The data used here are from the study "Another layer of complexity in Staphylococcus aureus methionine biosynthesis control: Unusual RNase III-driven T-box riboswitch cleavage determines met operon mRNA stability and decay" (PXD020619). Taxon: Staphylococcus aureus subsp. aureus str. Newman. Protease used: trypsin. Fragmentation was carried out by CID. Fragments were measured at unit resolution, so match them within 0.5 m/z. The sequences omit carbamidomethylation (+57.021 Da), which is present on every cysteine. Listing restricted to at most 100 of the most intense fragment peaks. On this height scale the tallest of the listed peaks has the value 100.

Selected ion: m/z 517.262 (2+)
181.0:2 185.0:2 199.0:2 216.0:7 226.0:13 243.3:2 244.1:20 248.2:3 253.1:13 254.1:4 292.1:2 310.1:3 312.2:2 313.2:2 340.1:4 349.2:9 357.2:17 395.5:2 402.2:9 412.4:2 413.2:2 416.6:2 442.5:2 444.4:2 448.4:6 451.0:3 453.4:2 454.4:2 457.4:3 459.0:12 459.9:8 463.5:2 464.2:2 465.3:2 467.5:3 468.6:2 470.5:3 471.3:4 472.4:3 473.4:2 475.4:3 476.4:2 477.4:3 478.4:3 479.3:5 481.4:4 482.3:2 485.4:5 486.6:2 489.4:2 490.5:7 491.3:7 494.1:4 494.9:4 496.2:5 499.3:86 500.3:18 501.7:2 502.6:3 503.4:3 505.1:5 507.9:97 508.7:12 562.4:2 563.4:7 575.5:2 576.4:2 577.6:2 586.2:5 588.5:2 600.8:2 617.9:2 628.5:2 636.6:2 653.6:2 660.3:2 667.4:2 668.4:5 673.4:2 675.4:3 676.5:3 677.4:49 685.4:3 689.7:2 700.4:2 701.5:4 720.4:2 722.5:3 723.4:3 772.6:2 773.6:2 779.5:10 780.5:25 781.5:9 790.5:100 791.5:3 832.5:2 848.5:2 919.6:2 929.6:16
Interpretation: NELNDVTTK (confident, 99%)
Modifications: none | Elemental formula: C42H72N12O18 | Calculated mass: 1032.5088 Da | Matched intensity: 46% | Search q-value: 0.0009 | Source protein: 4-amino-4-deoxychorismate lyase (pabC, A0A0H3KBG6) | Protein positions: 42-50 | Taxon: Staphylococcus aureus | Residues whose order the peaks leave open: N1-E2, T8-K9
Peak assignments: 248.2 y2, 349.2 y3, 448.4 y4, 563.4 y5, 677.4 y6, 790.5 y7, 244.1 b2, 357.2 b3, 471.3 b4, 586.2 b5, 685.4 b6, 226.0 b2-H2O, 340.1 b3-NH3, 668.4 b6-NH3, 507.9 p-H2O++, 791.5 y7 isotope